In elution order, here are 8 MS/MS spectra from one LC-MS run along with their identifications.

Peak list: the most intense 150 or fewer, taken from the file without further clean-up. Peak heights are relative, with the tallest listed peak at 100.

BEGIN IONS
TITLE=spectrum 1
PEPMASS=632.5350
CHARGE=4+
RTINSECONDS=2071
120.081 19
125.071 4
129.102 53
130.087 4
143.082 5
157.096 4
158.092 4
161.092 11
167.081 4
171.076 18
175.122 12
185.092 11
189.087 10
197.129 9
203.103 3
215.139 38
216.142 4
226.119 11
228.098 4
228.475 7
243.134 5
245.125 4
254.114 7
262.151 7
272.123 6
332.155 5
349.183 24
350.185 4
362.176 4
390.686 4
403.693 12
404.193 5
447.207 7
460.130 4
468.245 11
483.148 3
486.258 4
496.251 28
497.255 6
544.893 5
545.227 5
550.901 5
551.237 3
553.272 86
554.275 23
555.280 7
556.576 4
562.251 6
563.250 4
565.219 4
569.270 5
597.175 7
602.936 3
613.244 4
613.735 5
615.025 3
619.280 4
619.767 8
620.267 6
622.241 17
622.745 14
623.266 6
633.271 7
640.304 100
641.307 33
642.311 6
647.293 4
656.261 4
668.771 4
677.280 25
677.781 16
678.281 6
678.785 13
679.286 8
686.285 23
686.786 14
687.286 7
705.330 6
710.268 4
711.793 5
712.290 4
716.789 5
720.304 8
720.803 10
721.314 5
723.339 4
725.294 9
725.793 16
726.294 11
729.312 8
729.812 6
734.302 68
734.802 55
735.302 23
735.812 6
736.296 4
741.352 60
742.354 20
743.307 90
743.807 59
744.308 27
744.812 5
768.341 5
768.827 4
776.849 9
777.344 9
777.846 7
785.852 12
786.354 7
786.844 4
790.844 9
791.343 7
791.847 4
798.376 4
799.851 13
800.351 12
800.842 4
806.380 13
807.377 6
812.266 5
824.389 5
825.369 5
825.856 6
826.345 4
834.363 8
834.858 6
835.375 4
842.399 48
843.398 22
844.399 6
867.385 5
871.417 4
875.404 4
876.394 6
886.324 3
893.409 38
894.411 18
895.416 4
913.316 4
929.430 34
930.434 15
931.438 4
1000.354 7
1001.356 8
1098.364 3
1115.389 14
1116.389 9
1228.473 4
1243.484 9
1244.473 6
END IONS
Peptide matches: {"EIKDSTSQHDDDNISTTSGFSSR": "99%"}
Modifications: none
Molecular formula: C101H159N31O45
Error: +0.1 ppm
Species: Homo sapiens
Precursor neutral mass: 2526.111 Da
Assigned peaks: {"640.304": "y6", "743.307": "b13(2+)", "553.272": "y5", "734.302": "b13-H2O(2+)", "741.352": "y7", "743.807": "b13(2+) iso1", "734.802": "b13-H2O(2+) iso1", "842.399": "y8", "215.139": "a2", "929.430": "y9", "641.307": "y6 iso1", "496.251": "y4", "744.308": "b13(2+) iso2", "677.280": "b12-H2O(2+)", "349.183": "y3", "686.285": "b12(2+)", "554.275": "y5 iso1", "735.302": "b13-H2O(2+) iso2", "843.398": "y8 iso1", "742.354": "y7 iso1", "120.081": "Imm-F", "171.076": "ST-H2O internal", "677.781": "b12-H2O(2+) iso1", "930.434": "y9 iso1", "686.786": "b12(2+) iso1", "799.851": "b14(2+)", "800.351": "b14(2+) iso1", "175.122": "y1", "161.092": "ST-CO internal", "468.245": "b4-H2O", "185.092": "TT-H2O internal", "189.087": "ST internal", "790.844": "b14-H2O(2+)", "834.363": "b15-H2O(2+)", "619.767": "b11-H2O(2+)", "555.280": "y5 iso2", "791.343": "b14-H2O(2+) iso1", "262.151": "y2", "687.286": "b12(2+) iso2", "678.281": "b12-H2O(2+) iso2", "497.255": "y4 iso1", "562.251": "b10-H2O(2+)", "834.858": "b15-H2O(2+) iso1", "642.311": "y6 iso2", "844.399": "y8 iso2", "620.267": "b11-H2O(2+) iso1", "332.155": "y3-NH3", "744.812": "b13(2+) iso3", "243.134": "b2", "825.369": "y8-NH3", "824.389": "y8-H2O", "723.339": "y7-H2O", "245.125": "y2-NH3", "791.847": "b14-H2O(2+) iso2", "350.185": "y3 iso1", "931.438": "y9 iso2", "158.092": "y1-NH3", "362.176": "y7-H2O(2+)", "871.417": "b8-H2O", "460.130": "DDDN internal", "486.258": "b4", "216.142": "a2 iso1", "203.103": "TT internal", "483.148": "HDDD internal"}

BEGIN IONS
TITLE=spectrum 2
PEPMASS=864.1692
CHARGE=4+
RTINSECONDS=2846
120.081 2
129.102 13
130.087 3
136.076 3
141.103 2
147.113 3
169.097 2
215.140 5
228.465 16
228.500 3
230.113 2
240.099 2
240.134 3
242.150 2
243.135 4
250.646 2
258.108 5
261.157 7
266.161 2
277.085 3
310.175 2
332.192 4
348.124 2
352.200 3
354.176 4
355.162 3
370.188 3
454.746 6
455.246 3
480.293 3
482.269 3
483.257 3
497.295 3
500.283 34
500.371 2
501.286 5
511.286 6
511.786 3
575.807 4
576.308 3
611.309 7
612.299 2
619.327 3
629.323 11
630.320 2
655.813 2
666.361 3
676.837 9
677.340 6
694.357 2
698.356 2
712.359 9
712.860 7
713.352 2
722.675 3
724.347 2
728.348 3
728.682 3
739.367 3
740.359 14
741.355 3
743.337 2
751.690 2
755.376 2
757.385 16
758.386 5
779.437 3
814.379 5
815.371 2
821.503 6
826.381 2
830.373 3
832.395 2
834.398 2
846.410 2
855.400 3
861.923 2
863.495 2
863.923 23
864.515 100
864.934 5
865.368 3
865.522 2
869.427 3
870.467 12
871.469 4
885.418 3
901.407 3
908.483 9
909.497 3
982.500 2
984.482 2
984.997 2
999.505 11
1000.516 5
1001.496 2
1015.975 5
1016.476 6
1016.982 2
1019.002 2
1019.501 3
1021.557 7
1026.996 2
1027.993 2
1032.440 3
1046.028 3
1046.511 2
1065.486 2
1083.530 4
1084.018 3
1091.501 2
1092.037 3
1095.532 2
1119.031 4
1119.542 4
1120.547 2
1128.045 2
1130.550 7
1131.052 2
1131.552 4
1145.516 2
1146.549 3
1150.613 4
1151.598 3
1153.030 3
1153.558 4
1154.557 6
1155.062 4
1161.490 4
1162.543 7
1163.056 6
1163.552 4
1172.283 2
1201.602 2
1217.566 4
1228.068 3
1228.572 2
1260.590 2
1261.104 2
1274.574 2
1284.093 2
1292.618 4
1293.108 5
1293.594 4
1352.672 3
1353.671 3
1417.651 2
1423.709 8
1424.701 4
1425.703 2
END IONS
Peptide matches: {"ITHKGEIEIESDAPMKEQEAAM(+15.99)EIQEPAANK": "98%"}
Modifications: oxidation on M22
Molecular formula: C145H237N39O54S2
Error: +1.1 ppm
Species: Homo sapiens
Precursor neutral mass: 3452.648 Da
Assigned peaks: {"500.283": "y5", "757.385": "y7", "740.359": "y7-NH3", "129.102": "y1-H2O", "870.467": "y8", "999.505": "y9", "629.323": "y6", "908.483": "b8", "676.837": "b12(2+)", "712.359": "b13(2+)", "1423.709": "b13", "261.157": "y2", "611.309": "y6-H2O", "712.860": "b13(2+) iso1", "1021.557": "b9", "511.286": "b9(2+)", "677.340": "b12(2+) iso1", "454.746": "b8(2+)", "1154.557": "b21(2+)", "1016.476": "y18(2+) iso1", "501.286": "y5 iso1", "215.140": "b2", "758.386": "y7 iso1", "1015.975": "y18(2+)", "258.108": "EQ internal", "1000.516": "y9 iso1", "1424.701": "b13 iso1", "1292.618": "b23(2+)", "1217.566": "y11", "332.192": "y3", "575.807": "b10(2+)", "871.469": "y8 iso1", "1155.062": "b21(2+) iso1", "1083.530": "b19(2+)", "1119.031": "b20(2+)", "1150.613": "b10", "354.176": "PAAN internal", "243.135": "EI internal", "1119.542": "b20(2+) iso1", "130.087": "y1-NH3", "240.134": "PAA internal", "1146.549": "y10", "483.257": "y5-NH3", "147.113": "y1", "739.367": "y7-H2O", "779.437": "b7", "511.786": "b9(2+) iso1", "666.361": "b6", "1352.672": "b12", "355.162": "QEP internal", "576.308": "b10(2+) iso1", "1353.671": "y13-CH4SO", "480.293": "b4", "1228.068": "b22(2+)", "352.200": "b3", "722.675": "b19(3+)", "277.085": "M(+15.99)E internal", "1019.501": "b18(2+) iso1", "455.246": "b8(2+) iso1", "619.327": "b11(2+)", "370.188": "y7-H2O(2+)", "1228.572": "b22(2+) iso1", "250.646": "y5(2+)", "266.161": "HK internal", "1019.002": "b18(2+)", "141.103": "AP-CO internal", "743.337": "PMKEQE internal", "348.124": "AM(+15.99)E internal", "1016.982": "y18(2+) iso2", "982.500": "y9-NH3", "1425.703": "b13 iso2", "630.320": "y6 iso1", "1284.093": "b23-NH3(2+)", "1417.651": "y13", "169.097": "AP internal", "242.150": "IQ internal", "240.099": "EQ-H2O internal", "612.299": "y6-NH3", "230.113": "EQ-CO internal"}

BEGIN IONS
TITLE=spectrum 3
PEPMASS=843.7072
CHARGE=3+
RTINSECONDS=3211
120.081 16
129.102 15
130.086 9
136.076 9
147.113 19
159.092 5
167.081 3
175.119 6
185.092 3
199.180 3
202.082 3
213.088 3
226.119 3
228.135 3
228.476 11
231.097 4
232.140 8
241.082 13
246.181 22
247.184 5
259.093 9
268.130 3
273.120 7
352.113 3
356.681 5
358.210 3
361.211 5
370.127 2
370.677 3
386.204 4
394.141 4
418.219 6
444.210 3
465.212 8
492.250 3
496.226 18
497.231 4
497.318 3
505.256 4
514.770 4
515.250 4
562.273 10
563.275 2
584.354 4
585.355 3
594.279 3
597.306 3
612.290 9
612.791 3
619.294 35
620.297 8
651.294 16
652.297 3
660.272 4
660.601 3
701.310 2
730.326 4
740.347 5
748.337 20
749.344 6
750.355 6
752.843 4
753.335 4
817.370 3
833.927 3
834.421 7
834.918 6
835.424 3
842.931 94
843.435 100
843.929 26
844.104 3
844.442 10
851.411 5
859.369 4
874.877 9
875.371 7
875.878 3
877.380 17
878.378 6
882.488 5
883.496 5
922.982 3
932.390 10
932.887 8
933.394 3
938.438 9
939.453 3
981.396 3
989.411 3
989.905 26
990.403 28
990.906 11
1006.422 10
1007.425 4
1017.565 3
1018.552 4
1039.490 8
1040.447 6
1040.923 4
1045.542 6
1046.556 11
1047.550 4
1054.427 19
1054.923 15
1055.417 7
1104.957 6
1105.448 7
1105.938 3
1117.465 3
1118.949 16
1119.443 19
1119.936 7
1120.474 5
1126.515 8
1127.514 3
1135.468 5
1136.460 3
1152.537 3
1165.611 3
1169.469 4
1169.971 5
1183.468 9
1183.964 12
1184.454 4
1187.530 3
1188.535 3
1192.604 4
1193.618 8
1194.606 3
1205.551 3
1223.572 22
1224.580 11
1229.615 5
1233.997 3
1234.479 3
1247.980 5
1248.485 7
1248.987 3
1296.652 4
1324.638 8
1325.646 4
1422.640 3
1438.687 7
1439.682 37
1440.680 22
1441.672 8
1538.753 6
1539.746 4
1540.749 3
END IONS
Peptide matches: {"ASNLEGESNSSETPSTSTVWGGTCK": "99%"}
Modifications: none
Molecular formula: C102H161N29O44S
Error: +1.0 ppm
Species: Homo sapiens
Precursor neutral mass: 2528.100 Da
Assigned peaks: {"1223.572": "y12", "147.113": "y1", "651.294": "y6", "129.102": "y1-H2O", "1224.580": "y12 iso1", "130.086": "y1-NH3", "938.438": "y9", "612.290": "y12(2+)", "1324.638": "y13", "465.212": "y5", "1126.515": "y11", "1039.490": "y10", "273.120": "b3", "159.092": "Imm-W", "851.411": "y8", "1120.474": "y22-NH3(2+)", "1325.646": "y13 iso1", "515.250": "b5", "386.204": "b4", "358.210": "a4", "612.791": "y12(2+) iso1", "652.297": "y6 iso1", "1205.551": "y12-H2O", "167.081": "y3-H2O(2+)", "444.210": "SNLE internal", "989.411": "b10", "1127.514": "y11 iso1", "701.310": "b7"}
Likely also present: SHRDPFFGGMTRDEDDDEEEEEEGGSWGR (4+), giving y1 175.119, y2 232.140, y3 418.219, b4 496.226, y5 562.273, y6 619.294, b6 740.347, y7 748.337, y8 877.380, y9 1006.422, y10 1135.468

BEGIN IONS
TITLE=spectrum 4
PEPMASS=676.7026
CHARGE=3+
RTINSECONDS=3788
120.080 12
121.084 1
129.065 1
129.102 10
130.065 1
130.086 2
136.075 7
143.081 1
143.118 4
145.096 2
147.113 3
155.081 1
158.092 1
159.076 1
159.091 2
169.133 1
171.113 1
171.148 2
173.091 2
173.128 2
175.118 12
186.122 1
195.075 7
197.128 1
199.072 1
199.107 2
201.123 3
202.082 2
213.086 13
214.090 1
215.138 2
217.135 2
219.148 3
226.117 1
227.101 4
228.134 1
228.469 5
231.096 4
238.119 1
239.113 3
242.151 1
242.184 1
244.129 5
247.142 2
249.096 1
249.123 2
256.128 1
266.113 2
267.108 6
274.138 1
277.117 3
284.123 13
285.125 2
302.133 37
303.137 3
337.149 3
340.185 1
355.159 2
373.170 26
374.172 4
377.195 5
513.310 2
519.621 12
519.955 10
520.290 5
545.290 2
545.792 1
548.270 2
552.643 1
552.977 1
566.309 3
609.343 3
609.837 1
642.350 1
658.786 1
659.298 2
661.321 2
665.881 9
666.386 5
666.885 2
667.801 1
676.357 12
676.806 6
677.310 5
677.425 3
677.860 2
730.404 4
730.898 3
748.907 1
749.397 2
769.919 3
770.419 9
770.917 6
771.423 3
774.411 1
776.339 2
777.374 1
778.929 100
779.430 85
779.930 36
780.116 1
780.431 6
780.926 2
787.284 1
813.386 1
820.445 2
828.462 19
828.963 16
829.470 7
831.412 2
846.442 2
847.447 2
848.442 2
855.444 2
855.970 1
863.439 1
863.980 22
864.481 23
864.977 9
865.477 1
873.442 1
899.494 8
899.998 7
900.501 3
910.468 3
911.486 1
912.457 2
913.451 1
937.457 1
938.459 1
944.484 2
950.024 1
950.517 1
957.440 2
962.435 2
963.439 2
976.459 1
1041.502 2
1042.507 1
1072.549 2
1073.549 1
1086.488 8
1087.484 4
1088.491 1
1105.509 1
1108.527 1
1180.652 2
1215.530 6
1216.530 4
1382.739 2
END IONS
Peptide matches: {"(+42.01)-STAAVPELKQISRVEAMR": "99%"}
Modifications: acetylation on the N-terminus
Molecular formula: C86H150N26O28S
Error: +1.3 ppm
Species: Homo sapiens
Precursor neutral mass: 2027.086 Da
Assigned peaks: {"778.929": "y13(2+)", "779.430": "y13(2+) iso1", "302.133": "b3", "779.930": "y13(2+) iso2", "373.170": "b4", "864.481": "y15(2+) iso1", "863.980": "y15(2+)", "828.462": "y14(2+)", "828.963": "y14(2+) iso1", "284.123": "b3-H2O", "213.086": "b2-H2O", "175.118": "y1", "864.977": "y15(2+) iso2", "665.881": "y11(2+)", "770.419": "y13-NH3(2+)", "899.494": "y16(2+)", "829.470": "y14(2+) iso2", "899.998": "y16(2+) iso1", "770.917": "y13-NH3(2+) iso1", "780.431": "y13(2+) iso3", "666.386": "y11(2+) iso1", "244.129": "TAA internal", "377.195": "y3", "730.404": "y12(2+)", "227.101": "PE internal", "231.096": "b2", "374.172": "b4 iso1", "143.118": "AV-CO internal", "303.137": "b3 iso1", "900.501": "y16(2+) iso2", "771.423": "y13-NH3(2+) iso2", "769.919": "y13-H2O(2+)", "609.343": "y10(2+)", "201.123": "IS internal", "173.091": "TA internal", "1072.549": "y9-NH3", "173.128": "IS-CO internal", "145.096": "TA-CO internal", "1180.652": "b11", "355.159": "b4-H2O", "666.885": "y11(2+) iso2", "831.412": "y7-NH3", "285.125": "b3-H2O iso1", "199.107": "PE-CO internal", "545.290": "y9(2+)", "197.128": "VP internal", "226.117": "TAA-H2O internal", "865.477": "y15(2+) iso3", "950.024": "y17(2+)", "155.081": "TA-H2O internal", "169.133": "VP-CO internal", "1073.549": "y9-NH3 iso1", "274.138": "a3", "143.081": "AA internal", "242.151": "QI internal", "158.092": "y1-NH3", "171.113": "AV internal", "214.090": "b2-H2O iso1", "545.792": "y9(2+) iso1", "950.517": "y17(2+) iso1", "242.184": "LK internal", "340.185": "PEL internal"}
Likely also present: HEEEFDLFMR (2+), giving b2 267.108, y4 566.309, b6 787.284, y7 957.440, y8 1086.488, y9 1215.530

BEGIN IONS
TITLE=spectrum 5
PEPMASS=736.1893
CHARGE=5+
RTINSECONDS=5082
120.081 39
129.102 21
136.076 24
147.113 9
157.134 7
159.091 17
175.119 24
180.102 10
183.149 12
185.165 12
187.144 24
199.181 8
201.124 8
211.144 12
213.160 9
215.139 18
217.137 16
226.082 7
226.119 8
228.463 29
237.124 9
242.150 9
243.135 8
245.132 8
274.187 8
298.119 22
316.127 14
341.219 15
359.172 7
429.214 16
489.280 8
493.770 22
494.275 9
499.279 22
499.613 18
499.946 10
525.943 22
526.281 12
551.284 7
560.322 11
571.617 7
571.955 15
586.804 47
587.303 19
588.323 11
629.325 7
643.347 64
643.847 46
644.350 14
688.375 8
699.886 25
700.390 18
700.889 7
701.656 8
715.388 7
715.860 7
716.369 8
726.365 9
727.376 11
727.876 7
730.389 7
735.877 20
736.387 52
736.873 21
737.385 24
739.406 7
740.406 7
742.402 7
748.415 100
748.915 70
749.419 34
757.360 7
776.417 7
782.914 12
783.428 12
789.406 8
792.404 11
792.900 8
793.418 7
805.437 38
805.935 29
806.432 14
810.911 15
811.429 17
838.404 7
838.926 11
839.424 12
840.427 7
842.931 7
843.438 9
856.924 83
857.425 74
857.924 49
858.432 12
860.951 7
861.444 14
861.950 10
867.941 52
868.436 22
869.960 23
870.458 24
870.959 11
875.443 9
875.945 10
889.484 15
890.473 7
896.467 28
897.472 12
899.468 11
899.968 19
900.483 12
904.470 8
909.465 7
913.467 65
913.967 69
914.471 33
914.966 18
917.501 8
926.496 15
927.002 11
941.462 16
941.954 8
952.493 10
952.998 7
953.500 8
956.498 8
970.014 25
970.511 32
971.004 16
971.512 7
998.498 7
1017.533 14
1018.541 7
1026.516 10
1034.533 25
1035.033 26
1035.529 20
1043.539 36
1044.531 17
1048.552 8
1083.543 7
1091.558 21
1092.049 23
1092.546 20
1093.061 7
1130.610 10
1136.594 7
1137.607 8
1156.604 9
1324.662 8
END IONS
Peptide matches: {"MLNLKDYHRPSVEEILENPLIADLVADEQRR": "99%"}
Modifications: none
Molecular formula: C160H262N46O51S
Error: +1.6 ppm
Species: Homo sapiens
Precursor neutral mass: 3675.910 Da
Assigned peaks: {"748.415": "y13(2+)", "856.924": "b14(2+)", "857.425": "b14(2+) iso1", "748.915": "y13(2+) iso1", "913.967": "b15(2+) iso1", "913.467": "b15(2+)", "643.347": "y11(2+)", "857.924": "b14(2+) iso2", "586.804": "y10(2+)", "643.847": "y11(2+) iso1", "805.437": "y14(2+)", "749.419": "y13(2+) iso2", "914.471": "b15(2+) iso2", "970.511": "b16(2+) iso1", "805.935": "y14(2+) iso1", "1035.033": "b17(2+) iso1", "1034.533": "b17(2+)", "699.886": "y12(2+)", "970.014": "b16(2+)", "870.458": "y15(2+) iso1", "175.119": "y1", "136.076": "Imm-Y", "869.960": "y15(2+)", "499.279": "y13(3+)", "493.770": "y8(2+)", "1091.558": "b18(2+)", "1035.529": "b17(2+) iso2", "587.303": "y10(2+) iso1", "215.139": "EI-CO internal", "499.613": "y13(3+) iso1", "700.390": "y12(2+) iso1", "914.966": "b15(2+) iso3", "217.137": "a2", "971.004": "b16(2+) iso2", "341.219": "LNL internal", "926.496": "y16(2+)", "806.432": "y14(2+) iso2", "644.350": "y11(2+) iso2", "861.444": "y15-NH3(2+)", "185.165": "LV-CO internal", "183.149": "PL-CO internal", "858.432": "b14(2+) iso3", "211.144": "PL internal", "588.323": "y4", "870.959": "y15(2+) iso2", "927.002": "y16(2+) iso1", "792.404": "b13(2+)", "499.946": "y13(3+) iso2", "861.950": "y15-NH3(2+) iso1", "1026.516": "y26(3+)", "494.275": "y8(2+) iso1", "213.160": "LV internal", "904.470": "b15-H2O(2+)", "792.900": "b13(2+) iso1", "243.135": "EI internal", "917.501": "y16-H2O(2+)", "245.132": "b2", "359.172": "b3", "571.617": "b14(3+)", "860.951": "y15-H2O(2+)", "739.406": "y13-H2O(2+)", "757.360": "y6-NH3", "1083.543": "y9-H2O", "971.512": "b16(2+) iso3", "700.889": "y12(2+) iso2", "551.284": "y9(2+)", "715.388": "b6"}

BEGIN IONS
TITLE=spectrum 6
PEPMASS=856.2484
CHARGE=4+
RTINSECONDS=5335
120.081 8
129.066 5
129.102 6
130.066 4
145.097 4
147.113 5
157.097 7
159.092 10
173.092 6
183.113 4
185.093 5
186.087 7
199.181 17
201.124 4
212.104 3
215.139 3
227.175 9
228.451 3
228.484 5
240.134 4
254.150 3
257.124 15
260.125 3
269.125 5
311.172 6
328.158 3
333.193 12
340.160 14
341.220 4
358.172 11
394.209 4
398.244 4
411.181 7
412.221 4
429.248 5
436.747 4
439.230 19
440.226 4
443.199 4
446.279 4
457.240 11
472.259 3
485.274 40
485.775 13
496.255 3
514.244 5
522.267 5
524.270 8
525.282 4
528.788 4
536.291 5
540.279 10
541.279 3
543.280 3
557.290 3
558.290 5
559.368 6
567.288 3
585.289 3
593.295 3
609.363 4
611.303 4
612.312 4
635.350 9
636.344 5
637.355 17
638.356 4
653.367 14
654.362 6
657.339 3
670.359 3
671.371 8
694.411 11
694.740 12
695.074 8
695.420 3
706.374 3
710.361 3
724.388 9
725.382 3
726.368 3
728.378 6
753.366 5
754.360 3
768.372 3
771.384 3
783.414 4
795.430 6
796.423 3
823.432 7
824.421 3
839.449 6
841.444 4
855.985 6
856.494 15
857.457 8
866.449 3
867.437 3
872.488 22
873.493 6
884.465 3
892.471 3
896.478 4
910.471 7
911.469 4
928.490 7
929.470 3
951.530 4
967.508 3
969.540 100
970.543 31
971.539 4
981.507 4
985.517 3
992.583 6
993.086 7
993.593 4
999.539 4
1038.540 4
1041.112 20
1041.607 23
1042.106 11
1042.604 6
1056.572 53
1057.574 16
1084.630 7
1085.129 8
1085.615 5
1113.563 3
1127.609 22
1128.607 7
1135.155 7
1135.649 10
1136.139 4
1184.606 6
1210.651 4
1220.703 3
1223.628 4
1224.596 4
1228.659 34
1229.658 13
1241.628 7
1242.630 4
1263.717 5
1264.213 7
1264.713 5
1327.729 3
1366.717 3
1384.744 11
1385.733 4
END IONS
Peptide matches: {"LIASSPTLISGITSPPLLDSIKTIQGHGLLGPPK": "90%"}
Modifications: none
Molecular formula: C156H265N39O46
Error: +1.4 ppm
Species: Homo sapiens
Precursor neutral mass: 3420.964 Da
Assigned peaks: {"1041.607": "y20(2+) iso1", "1041.112": "y20(2+)", "199.181": "a2", "694.740": "y20(3+) iso1", "1042.106": "y20(2+) iso2", "694.411": "y20(3+)", "1135.649": "y22(2+) iso1", "227.175": "b2", "1085.129": "y21(2+) iso1", "695.074": "y20(3+) iso2", "1135.155": "y22(2+)", "1264.213": "y25(2+) iso1", "993.086": "y19(2+) iso1", "1084.630": "y21(2+)", "992.583": "y19(2+)", "1042.604": "y20(2+) iso3", "129.102": "y1-H2O", "1263.717": "y25(2+)", "147.113": "y1", "1264.713": "y25(2+) iso2", "993.593": "y19(2+) iso2", "398.244": "y4", "609.363": "y12(2+)", "341.220": "y3"}
Likely also present: AGQTVTIWAANAGVTASPPTDLIWK (3+), giving b2 129.066, b3 257.124, y2 333.193, b4 358.172, y3 446.279, b5 457.240, b6 558.290, b7 671.371, b8 857.457, y7 872.488, b9 928.490, y8 969.540, y9 1056.572, y10 1127.609, b12 1184.606, y11 1228.659, b13 1241.628, y12 1327.729, y13 1384.744

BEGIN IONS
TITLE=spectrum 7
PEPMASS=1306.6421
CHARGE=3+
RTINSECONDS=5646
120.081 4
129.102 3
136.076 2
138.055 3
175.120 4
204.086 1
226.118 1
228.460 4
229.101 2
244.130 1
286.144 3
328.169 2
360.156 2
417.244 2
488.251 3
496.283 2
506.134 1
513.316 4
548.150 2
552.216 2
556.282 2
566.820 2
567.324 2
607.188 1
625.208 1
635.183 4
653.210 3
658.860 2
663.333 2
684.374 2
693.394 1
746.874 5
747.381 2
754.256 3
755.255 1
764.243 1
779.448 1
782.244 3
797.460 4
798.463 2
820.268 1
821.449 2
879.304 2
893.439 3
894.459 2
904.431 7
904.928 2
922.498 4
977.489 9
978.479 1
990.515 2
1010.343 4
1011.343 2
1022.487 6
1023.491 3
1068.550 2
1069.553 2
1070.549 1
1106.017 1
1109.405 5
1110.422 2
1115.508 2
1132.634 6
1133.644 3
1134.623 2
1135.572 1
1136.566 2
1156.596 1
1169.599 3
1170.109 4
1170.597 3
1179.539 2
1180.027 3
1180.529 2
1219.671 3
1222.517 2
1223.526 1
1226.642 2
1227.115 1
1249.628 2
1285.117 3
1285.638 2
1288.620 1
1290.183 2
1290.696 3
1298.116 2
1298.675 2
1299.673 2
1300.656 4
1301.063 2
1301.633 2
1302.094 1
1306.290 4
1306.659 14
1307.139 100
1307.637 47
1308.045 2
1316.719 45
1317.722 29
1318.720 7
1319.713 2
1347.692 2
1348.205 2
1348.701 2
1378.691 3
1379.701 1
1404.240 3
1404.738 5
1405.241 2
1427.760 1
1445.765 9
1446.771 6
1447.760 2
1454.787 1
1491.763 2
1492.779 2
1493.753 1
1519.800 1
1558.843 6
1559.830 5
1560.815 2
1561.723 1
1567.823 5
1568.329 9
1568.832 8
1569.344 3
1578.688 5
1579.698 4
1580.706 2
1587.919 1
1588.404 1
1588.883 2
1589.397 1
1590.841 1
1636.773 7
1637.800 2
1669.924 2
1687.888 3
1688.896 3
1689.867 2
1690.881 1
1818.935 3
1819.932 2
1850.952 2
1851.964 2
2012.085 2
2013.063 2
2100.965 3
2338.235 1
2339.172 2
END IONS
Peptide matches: {"FSCVDCEPMVIDKLPFDKYELEPSPLTQYILER": "99%"}
Modifications: none
Molecular formula: C178H273N39O54S3
Error: +1.7 ppm
Species: Homo sapiens
Precursor neutral mass: 3916.904 Da
Assigned peaks: {"1316.719": "y11", "1317.722": "y11 iso1", "1445.765": "y12", "1568.329": "y26(2+) iso1", "1568.832": "y26(2+) iso2", "1318.720": "y11 iso2", "1446.771": "y12 iso1", "1558.843": "y13", "1132.634": "y9", "1567.823": "y26(2+)", "1404.738": "y23(2+) iso1", "175.120": "y1", "1170.109": "y19(2+) iso1", "922.498": "y7", "120.081": "Imm-F", "1133.644": "y9 iso1", "1569.344": "y26(2+) iso3", "1688.896": "y14 iso1", "1219.671": "y10", "1290.696": "y21(2+) iso1", "1687.888": "y14", "1404.240": "y23(2+)", "488.251": "PFDK internal", "1169.599": "y19(2+)", "658.860": "y11(2+)", "566.820": "y9(2+)", "1348.205": "y22(2+) iso1", "1348.701": "y22(2+) iso2", "1405.241": "y23(2+) iso2", "1347.692": "y22(2+)", "1850.952": "y15", "417.244": "y3", "556.282": "PMVID internal", "328.169": "PMV internal", "1319.713": "y11 iso3", "136.076": "Imm-Y", "1851.964": "y15 iso1", "360.156": "PFD internal", "1290.183": "y21(2+)", "552.216": "b5", "821.449": "y6", "567.324": "y9(2+) iso1", "684.374": "PMVIDK internal", "1427.760": "y12-H2O", "693.394": "y5"}

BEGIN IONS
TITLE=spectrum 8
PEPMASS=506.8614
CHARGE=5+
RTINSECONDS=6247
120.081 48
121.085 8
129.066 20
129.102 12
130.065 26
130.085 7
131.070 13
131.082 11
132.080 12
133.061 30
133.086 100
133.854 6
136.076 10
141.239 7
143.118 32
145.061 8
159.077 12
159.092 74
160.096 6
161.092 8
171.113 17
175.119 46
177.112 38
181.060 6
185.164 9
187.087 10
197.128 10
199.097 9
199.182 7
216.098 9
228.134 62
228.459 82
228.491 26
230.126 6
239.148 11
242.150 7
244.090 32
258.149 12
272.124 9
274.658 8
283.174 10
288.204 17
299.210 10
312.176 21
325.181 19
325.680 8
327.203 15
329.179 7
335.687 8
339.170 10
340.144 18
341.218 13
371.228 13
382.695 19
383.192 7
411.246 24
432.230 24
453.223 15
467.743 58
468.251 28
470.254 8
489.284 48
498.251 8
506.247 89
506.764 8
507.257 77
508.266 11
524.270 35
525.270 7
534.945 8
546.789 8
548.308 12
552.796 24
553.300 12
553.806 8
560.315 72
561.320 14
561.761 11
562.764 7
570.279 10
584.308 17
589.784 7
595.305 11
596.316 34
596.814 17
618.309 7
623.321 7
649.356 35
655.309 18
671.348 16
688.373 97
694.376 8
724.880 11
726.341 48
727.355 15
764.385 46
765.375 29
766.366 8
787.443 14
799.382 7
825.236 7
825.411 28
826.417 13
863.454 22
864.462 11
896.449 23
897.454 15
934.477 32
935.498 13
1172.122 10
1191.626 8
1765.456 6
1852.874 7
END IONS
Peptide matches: {"MAHLAMAVAWGTVSGIAVDTHVHR": "99%"}
Modifications: none
Molecular formula: C111H176N34O30S2
Error: -1.1 ppm
Species: Homo sapiens
Precursor neutral mass: 2529.271 Da
Assigned peaks: {"159.092": "Imm-W", "467.743": "y8(2+)", "726.341": "b7", "764.385": "y6", "175.119": "y1", "524.270": "b5", "649.356": "y5", "596.316": "y11(2+)", "934.477": "y8", "825.411": "b8", "411.246": "y3", "552.796": "y10(2+)", "432.230": "y7(2+)", "896.449": "b9", "863.454": "y7", "312.176": "y2", "382.695": "y6(2+)", "325.181": "y5(2+)", "340.144": "b3", "655.309": "b6", "596.814": "y11(2+) iso1", "897.454": "b9 iso1", "453.223": "b4", "826.417": "b8 iso1", "341.218": "GIAV internal", "553.300": "y10(2+) iso1", "548.308": "y4", "724.880": "y14(2+)", "864.462": "y7 iso1", "570.279": "b11(2+)", "1191.626": "y11", "325.680": "y5(2+) iso1", "274.658": "y4(2+)", "553.806": "y10(2+) iso2", "525.270": "b5 iso1", "242.150": "AVA internal", "160.096": "Imm-W iso1"}

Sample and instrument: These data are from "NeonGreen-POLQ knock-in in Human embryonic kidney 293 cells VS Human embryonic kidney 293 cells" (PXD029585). Sample species: Homo sapiens. Conditions of this sample: strain: HEK-293T; material: nuclear extract; extract: mNeonGreen-Trap immunoprecipitation. Protein cleavage by trypsin. Mass spectrometer: Orbitrap Exploris 480. Fragmentation method: HCD.